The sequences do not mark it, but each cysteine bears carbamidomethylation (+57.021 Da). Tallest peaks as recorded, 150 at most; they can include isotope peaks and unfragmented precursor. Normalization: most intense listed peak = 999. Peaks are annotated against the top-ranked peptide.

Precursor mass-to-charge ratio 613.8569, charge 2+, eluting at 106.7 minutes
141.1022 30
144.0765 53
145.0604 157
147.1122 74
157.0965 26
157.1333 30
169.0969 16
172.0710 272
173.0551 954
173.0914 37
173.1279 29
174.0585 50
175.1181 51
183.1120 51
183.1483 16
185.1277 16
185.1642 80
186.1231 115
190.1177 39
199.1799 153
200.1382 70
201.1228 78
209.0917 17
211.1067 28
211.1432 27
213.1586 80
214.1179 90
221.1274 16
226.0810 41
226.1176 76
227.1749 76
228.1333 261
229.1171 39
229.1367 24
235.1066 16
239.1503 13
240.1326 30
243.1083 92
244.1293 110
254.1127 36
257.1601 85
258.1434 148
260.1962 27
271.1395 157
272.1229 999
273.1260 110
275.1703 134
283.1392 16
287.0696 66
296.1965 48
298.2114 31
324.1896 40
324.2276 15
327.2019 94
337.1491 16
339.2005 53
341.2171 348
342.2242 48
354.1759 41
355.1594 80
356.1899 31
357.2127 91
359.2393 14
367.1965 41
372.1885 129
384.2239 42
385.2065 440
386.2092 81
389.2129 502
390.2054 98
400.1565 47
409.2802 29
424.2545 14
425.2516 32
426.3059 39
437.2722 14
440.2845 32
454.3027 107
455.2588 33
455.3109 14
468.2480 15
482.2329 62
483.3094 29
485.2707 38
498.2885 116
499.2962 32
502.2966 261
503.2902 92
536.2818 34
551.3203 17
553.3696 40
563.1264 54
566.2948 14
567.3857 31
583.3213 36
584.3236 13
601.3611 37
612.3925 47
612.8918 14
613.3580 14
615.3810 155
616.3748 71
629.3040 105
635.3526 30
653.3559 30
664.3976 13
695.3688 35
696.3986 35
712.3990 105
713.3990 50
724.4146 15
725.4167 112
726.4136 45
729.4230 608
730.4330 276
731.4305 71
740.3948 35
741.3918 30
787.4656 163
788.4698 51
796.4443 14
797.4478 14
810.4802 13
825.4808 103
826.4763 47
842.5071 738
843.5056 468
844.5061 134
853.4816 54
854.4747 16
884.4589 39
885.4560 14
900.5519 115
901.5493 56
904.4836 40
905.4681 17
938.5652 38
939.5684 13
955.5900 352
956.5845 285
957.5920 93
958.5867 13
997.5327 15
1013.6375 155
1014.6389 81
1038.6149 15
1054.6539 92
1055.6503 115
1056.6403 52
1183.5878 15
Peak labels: 147.11 y(1); 275.17 y(2); 389.21 y(3); 502.30 y(4); 729.42 y(6); 842.51 y(7); 955.59 y(8); 1054.65 y(9); 173.06 b(1); 272.12 b(2); 385.21 b(3); 498.29 b(4); 725.42 b(6); 257.16 y(2)-H2O; 258.14 y(2)-NH3; 372.19 y(3)-NH3; 485.27 y(4)-NH3; 712.40 y(6)-NH3; 825.48 y(7)-NH3; 938.57 y(8)-NH3; 254.11 b(2)-H2O; 367.20 b(3)-H2O; 145.06 a(1); 244.13 a(2); 357.21 a(3); 185.16 VI-CO internal; 199.18 II-CO internal; 200.14 IN-CO internal; 213.16 VI internal; 227.17 II internal; 228.13 IN internal; 243.11 NQ internal; 341.22 IIN internal; 356.19 INQ internal; 440.28 VIIN internal; 454.30 IINL internal; 455.26 NLIN internal; 174.06 b(1) M+1; 229.14 IN internal M+1; 273.13 b(2) M+1; 386.21 b(3) M+1; 499.30 b(4) M+1; 713.40 y(6)-NH3 M+1; 726.41 b(6) M+1; 730.43 y(6) M+1; 731.43 y(6) M+2; 843.51 y(7) M+1; 844.51 y(7) M+2; 939.57 y(8)-NH3 M+1; 1055.65 y(9) M+1
First choice: [Carbamyl]-Q[Deamidated]VIINLINQK - 99%
Calculated mass: 1225.7030 Da
Error: -3.1 ppm
Matched intensity: 66%
Bonds covered: 8 of 9
Source protein: Phosphatidylinositol-3-phosphatase SAC1 (SACM1L, Q9NTJ5)
Location: 302-311
Observed mass: 1225.699 Da
Order taken from the database: N5-L6

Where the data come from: Taxonomy: Homo sapiens. Recorded for this sample: strain: NB4; material: cells; medium: RPMI-1640; method: label-free nanoLC-MS/MS, Q Exactive, Top10 HCD. Enzyme used for proteolysis: trypsin. Fragmented by HCD.